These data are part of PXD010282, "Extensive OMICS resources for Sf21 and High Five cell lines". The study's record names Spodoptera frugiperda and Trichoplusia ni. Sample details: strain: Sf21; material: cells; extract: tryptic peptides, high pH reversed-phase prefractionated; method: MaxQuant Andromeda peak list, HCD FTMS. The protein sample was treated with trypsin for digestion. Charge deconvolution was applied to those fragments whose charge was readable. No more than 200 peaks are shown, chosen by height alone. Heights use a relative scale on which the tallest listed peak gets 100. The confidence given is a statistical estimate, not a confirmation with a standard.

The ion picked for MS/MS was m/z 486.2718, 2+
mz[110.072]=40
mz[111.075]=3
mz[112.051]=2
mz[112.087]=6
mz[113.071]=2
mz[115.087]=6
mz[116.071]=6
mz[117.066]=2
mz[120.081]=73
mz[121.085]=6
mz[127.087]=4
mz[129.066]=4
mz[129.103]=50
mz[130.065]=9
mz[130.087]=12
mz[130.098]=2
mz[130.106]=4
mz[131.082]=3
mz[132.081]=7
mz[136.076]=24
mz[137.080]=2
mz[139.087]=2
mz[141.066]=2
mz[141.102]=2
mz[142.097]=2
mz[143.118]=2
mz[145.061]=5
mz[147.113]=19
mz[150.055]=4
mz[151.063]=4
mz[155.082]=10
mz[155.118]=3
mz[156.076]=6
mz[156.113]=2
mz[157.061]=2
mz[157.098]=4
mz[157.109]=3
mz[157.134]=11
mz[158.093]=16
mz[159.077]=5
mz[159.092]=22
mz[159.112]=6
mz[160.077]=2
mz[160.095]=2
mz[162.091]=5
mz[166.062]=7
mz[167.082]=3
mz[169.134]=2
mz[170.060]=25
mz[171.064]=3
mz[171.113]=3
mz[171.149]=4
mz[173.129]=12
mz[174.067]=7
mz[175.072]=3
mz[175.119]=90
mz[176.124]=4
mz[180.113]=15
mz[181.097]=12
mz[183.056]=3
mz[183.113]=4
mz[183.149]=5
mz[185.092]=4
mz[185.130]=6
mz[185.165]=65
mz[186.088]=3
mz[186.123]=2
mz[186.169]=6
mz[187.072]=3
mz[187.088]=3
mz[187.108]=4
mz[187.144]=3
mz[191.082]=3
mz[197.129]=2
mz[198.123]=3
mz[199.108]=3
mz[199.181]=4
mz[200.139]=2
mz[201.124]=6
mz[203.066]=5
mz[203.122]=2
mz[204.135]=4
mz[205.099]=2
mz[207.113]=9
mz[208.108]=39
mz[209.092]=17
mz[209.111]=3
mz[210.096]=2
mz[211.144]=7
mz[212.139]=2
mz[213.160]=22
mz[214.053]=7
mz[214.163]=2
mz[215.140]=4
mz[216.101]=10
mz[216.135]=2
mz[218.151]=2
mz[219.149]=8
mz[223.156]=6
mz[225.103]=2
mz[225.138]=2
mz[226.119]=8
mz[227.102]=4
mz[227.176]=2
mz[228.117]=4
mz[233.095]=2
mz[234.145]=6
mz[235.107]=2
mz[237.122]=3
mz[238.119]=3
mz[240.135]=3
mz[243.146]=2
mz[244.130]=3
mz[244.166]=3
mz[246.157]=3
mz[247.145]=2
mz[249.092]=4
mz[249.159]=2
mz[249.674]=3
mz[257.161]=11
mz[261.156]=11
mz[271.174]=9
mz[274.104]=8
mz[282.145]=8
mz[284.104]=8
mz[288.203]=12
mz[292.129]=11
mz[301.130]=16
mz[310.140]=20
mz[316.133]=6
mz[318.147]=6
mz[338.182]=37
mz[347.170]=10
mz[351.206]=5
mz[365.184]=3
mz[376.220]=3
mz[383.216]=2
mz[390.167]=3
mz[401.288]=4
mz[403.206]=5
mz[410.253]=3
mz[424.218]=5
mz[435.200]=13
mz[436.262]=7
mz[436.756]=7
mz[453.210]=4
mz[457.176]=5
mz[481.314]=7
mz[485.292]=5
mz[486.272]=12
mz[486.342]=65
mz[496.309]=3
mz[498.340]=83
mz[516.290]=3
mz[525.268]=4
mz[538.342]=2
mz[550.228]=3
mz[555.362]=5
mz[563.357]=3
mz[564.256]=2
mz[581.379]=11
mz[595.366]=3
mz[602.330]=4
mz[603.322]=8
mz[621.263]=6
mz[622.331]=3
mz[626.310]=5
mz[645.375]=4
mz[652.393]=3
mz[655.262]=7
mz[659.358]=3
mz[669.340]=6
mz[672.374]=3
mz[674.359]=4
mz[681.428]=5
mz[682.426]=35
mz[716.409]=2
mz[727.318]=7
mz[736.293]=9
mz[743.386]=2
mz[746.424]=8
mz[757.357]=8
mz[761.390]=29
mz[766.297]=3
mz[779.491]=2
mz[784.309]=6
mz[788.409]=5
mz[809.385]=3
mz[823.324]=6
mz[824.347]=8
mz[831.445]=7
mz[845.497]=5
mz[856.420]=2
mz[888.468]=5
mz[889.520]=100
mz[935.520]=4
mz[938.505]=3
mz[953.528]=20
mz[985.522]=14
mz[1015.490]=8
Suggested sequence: QPTM[+15.9949]PLIR
Estimated probability: 0.95
Elemental formula: C42H74N12O12S | Theoretical neutral mass: 970.5270 Da | Precursor error: +2.1 ppm | Matched intensity: 23% | Cleavages seen: 6 of 7 | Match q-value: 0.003 | Source protein: Double-strand break repair protein (LOC118263515, A0A2H1WIB5) | Position in protein: 354-361 | Taxon: Spodoptera frugiperda | Observed mass: 970.529 Da | Residues the ladder does not order: Q1-P2
Peaks accounted for: 175.119 y1 | 288.203 y2 | 401.288 y3 | 498.340 y4 | 249.674 y4++ | 645.375 y5 | 746.424 y6 | 226.119 b2 | 157.109 y1-H2O | 158.093 y1-NH3 | 271.174 y2-NH3 | 481.314 y4-NH3 | 581.379 y5-CH4SO | 682.426 y6-CH4SO | 208.108 b2-H2O | 209.092 b2-NH3 | 310.140 b3-NH3 | 457.176 b4-NH3 | 198.123 a2 | 486.272 precursor++ | 112.087 imm R-NH3 | 176.124 y1 13C | 209.111 b2-H2O 13C | 210.096 b2-NH3 13C